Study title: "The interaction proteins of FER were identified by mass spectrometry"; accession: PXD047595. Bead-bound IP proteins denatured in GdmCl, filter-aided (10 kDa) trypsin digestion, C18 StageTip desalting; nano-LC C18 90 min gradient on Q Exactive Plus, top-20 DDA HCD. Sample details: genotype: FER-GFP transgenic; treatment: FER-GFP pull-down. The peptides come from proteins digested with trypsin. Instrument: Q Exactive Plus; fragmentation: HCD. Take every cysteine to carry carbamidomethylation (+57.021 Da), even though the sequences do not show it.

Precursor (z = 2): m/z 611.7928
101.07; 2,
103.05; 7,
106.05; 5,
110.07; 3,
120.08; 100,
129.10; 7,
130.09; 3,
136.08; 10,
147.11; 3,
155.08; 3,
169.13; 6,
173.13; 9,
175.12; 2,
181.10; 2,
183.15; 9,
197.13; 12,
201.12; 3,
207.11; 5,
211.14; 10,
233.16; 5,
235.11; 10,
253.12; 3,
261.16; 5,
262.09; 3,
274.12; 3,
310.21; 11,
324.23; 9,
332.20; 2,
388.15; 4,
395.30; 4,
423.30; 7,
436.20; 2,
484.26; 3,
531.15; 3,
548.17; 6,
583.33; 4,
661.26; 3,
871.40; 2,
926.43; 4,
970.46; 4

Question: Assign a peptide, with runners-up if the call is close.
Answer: VPIICTGNDFS, near certain

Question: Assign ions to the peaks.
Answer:
y1 106.05
y2 253.12
b2 197.13
b3 310.21
b4 423.30
b5 583.33
b9 970.46
y2-H2O 235.11
a2 169.13
a4 395.30
internal PI-CO 183.15
internal PI 211.14
internal CT 262.09
internal IC 274.12
internal PII 324.23
internal TGND 388.15
internal PIIC 484.26
imm(F) 120.08

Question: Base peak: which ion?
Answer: The signal at m/z 120.08 is annotated imm(F): the immonium ion of phenylalanine.